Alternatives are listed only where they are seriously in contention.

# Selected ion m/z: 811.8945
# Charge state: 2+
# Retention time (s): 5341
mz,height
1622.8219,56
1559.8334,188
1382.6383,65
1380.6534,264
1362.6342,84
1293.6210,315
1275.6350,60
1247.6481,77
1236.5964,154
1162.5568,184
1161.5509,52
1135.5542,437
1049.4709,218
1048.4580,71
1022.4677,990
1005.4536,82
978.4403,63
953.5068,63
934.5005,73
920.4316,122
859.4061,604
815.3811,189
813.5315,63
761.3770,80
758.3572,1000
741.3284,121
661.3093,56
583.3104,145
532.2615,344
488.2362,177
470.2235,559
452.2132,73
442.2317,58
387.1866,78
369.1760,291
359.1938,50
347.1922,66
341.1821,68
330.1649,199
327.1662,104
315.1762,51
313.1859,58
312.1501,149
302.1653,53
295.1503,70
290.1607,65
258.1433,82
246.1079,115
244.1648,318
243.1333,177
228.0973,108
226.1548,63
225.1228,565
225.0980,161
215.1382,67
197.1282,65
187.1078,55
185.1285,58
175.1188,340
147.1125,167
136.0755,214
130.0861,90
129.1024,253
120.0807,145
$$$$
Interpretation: [Acetyl]-TVSGTLYTPEGYHR
ID confidence: 0.99
Runners-up: none
PTMs: acetylation on the N-terminus
Chemical formula: C72H107N19O24
Calculated monoisotopic mass: 1621.7736 Da
Bonds covered: 10 of 13
Taxon: Schistosoma mansoni
Neutral mass: 1621.774 Da
Assignments:
175.1188	y1+
532.2615	y4+
661.3093	y5+
758.3572	y6+
859.4061	y7+
1022.4677	y8+
1135.5542	y9+
1236.5964	y10+
1293.6210	y11+
1380.6534	y12+
243.1333	b2+
330.1649	b3+
387.1866	b4+
488.2362	b5+
295.1503	y2-NH3+
741.3284	y6-NH3+
1362.6342	y12-H2O+
225.1228	b2-H2O+
369.1760	b4-H2O+
470.2235	b5-H2O+
583.3104	b6-H2O+
215.1382	a2+
359.1938	a4+
187.1078	int. VS
228.0973	int. SGT-H2O
246.1079	int. SGT
136.0755	imm(Y)

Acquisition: organism=Schistosoma mansoni. Sample details: material: male head; time: adult, 45 days after mouse infection; sex: male. The digestion used trypsin.